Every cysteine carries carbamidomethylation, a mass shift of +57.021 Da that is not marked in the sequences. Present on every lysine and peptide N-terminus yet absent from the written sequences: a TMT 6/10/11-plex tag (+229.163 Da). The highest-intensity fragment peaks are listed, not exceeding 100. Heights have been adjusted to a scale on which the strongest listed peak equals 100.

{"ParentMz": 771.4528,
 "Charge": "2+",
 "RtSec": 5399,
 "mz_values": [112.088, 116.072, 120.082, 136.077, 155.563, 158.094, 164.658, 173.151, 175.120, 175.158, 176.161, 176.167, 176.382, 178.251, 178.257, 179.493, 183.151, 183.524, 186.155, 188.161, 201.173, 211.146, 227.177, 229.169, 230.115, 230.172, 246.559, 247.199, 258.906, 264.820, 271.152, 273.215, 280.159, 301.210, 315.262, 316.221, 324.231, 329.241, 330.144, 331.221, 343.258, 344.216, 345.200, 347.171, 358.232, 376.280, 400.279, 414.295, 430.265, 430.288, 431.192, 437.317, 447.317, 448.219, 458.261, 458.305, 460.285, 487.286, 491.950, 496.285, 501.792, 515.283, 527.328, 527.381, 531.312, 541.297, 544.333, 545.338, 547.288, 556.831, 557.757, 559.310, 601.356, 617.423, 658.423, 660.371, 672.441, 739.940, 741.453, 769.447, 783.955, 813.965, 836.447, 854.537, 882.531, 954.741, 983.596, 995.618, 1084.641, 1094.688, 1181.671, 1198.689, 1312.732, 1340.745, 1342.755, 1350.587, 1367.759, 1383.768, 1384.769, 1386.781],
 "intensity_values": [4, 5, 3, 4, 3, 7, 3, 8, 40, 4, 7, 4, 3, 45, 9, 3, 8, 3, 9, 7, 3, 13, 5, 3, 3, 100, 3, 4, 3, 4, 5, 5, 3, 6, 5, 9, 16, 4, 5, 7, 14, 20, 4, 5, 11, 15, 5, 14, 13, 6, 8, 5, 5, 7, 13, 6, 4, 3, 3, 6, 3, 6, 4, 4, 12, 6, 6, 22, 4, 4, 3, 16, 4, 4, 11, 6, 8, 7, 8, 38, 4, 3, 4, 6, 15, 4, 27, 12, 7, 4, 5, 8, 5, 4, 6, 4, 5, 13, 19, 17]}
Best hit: NNTPLILVTGDR
Confidence: almost certain
PTMs: only the fixed ones; Chemical formula: C64[13C]4H117N18[15N]O21; Calculated mass: 1540.8776 Da; Explained intensity: 47%; Backbone bonds with an ion: 9 of 11; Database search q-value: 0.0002; Protein: Putative cell wall binding repeat 2-containing protein (Dhaf_2312, B8FTA9); Position in protein: 725-736; Organism: Desulfitobacterium hafniense; Neutral mass: 1540.891 Da
What each peak is: 230.17 intact tag | 175.12 y_1 | 769.45 b_5 | 983.60 y_9 | 344.22 b_1 | 559.31 b_3 | 324.23 internal-PLI | 882.53 b_6 | 458.26 b_2 | 430.27 a_2 | 995.62 b_7 | 531.31 a_3 | 316.22 a_1 | 431.19 y_4-17 | 1198.69 y_11 | 741.45 a_5 | 448.22 y_4 | 158.09 y_1-17 | 1084.64 y_10 | 541.30 b_3-18 | 854.54 a_6 | 660.37 y_6 | 437.32 internal-PLIL | 330.14 y_3-17 | 1181.67 y_11-17 | 347.17 y_3 | 1094.69 b_8 | 112.09 immonium R-17 | 547.29 y_5

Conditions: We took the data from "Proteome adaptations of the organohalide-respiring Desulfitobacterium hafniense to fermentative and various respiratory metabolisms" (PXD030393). Source species: Desulfitobacterium hafniense DCB-2. Sample details: strain: DCB-2; material: cells; extract: OFF-Gel peptide fraction; fraction: 07. Digestion: trypsin. The measurements used Orbitrap Fusion Lumos as the mass spectrometer and HCD for fragmentation.